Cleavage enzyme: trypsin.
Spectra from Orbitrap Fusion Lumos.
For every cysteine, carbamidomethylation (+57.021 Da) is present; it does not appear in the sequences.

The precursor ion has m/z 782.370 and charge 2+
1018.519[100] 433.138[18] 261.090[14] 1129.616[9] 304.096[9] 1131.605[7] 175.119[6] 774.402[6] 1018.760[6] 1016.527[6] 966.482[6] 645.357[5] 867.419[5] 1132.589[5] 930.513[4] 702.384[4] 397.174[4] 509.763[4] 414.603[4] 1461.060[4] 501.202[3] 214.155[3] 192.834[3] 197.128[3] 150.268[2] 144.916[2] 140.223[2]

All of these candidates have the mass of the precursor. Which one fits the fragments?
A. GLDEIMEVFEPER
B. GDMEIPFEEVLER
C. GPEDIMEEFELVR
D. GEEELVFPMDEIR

The answer is B.

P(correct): 99%
Explained peaks:
175.119: y1 +R
645.357: y5
774.402: y6 +E
1018.519: y8 +PF
509.763: y8^2
1131.605: y9 +I
304.096: b3 +GDM
433.138: b4 +E
261.090: int(ME)